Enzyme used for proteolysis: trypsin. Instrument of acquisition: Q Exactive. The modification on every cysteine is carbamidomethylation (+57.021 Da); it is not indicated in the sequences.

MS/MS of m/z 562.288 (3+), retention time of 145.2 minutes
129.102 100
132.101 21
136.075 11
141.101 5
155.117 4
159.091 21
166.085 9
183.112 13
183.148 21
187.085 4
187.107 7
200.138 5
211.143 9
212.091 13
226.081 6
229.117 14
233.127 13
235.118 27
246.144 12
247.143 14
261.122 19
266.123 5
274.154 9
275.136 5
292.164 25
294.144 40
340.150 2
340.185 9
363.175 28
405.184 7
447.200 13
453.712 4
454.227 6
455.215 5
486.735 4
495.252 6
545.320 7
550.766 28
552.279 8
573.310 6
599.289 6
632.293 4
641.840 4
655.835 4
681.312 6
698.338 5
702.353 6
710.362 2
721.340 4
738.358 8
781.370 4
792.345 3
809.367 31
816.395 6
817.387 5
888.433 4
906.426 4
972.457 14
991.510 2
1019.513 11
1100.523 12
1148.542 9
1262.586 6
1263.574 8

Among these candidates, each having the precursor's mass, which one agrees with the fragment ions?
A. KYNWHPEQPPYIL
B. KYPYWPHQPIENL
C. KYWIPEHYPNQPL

B; KYPYWPHQPIENL. Matching the b and y ions to the spectrum gives 2 for A, 11 for B and 2 for C.

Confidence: confident, 99%
Assignments: 132.10 y1 +L, 246.14 y2 +N, 292.16 b2 +KY, 552.28 b4 +PY, 738.36 b5 +W, 972.46 b7 +PH, 486.74 b7^2, 1100.52 b8 +Q, 550.77 b8^2, 599.29 b9^2 +P, 655.84 b10^2 +I, 229.12 y2-17, 274.15 b2-18, 275.14 b2-17, 721.34 b5-17, 710.36 a5, 340.19 PIE internal, 363.18 PHQ internal, 447.20 PYW internal, 454.23 PIEN internal, 573.31 PHQPI internal, 681.31 PYWPH internal, 702.35 PHQPIE internal, 809.37 PYWPHQ internal, 136.08 imm Y, 159.09 imm W